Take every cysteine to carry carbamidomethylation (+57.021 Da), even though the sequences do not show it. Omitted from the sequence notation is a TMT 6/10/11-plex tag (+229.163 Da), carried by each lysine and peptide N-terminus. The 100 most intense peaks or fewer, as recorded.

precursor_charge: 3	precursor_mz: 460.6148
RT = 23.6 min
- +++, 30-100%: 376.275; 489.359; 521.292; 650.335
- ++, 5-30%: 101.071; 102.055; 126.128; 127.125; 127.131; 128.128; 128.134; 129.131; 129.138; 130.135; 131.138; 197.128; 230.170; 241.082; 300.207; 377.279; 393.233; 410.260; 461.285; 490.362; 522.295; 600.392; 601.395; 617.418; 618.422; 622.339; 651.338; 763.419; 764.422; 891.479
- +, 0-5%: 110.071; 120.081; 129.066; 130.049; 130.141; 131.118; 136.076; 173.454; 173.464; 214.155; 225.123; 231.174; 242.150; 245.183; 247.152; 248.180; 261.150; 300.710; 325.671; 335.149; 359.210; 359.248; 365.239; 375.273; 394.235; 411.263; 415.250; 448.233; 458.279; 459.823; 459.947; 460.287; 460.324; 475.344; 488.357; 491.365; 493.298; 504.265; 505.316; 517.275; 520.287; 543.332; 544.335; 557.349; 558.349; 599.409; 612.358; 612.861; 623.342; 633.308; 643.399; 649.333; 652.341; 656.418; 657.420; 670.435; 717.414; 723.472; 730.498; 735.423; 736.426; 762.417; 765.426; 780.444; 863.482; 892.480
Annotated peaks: y1 +K at 376.275 | y2 +L at 489.359 | y2^2+ at 245.183 | y3 +Q at 617.418 | y4 +L at 730.498 | b1 +Y at 393.233 | b2 +Q at 521.292 | b3 +E at 650.335 | b4 +L at 763.419 | b5 +Q at 891.479 | y1-17 at 359.248 | y3-18 at 599.409 | y3-17 at 600.392 | b2-17 at 504.265 | b3-17 at 633.308 | a1 at 365.239 | a2 at 493.298 | a3 at 622.339 | a4 at 735.423 | a5 at 863.482 | internal LQ-28 at 214.155 | internal LQ at 242.150 | imm(Q) at 101.071 | imm(E) at 102.055 | imm(Y) at 136.076 | cleaved tag at 230.170 | reporter at 126.128 | reporter at 127.125 | reporter at 127.131 | reporter at 128.128 | reporter at 128.134 | reporter at 129.131 | reporter at 129.138 | reporter at 130.135 | reporter at 130.141 | reporter at 131.138 | cleaved tag M+1 at 231.174 | y1 M+1 at 377.279 | b1 M+1 at 394.235 | y2 M+1 at 490.362 | y2 M+2 at 491.365 | b2 M+1 at 522.295 | y3-17 M+1 at 601.395 | y3 M+1 at 618.422 | a3 M+1 at 623.342 | b3 M+1 at 651.338 | b3 M+2 at 652.341 | a4 M+1 at 736.426 | b4 M+1 at 764.422 | b4 M+2 at 765.426 | b5 M+1 at 892.480
Peptide call: YQELQLK 99%
Modifications: only the fixed ones; Elemental formula: C58[13C]8H108N12[15N]2O17; Share of listed intensity explained: 83%; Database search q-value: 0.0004; Protein match: Cilia- and flagella-associated protein 57 (CFAP57, Q96MR6); Protein's organism: Homo sapiens; Order not fixed by the main ion series: none

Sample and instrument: The sample was obtained from Homo sapiens. Sample conditions: material: sperm from semen; clinical group: normal. Digest: trypsin. These are HCD spectra acquired on Orbitrap Fusion.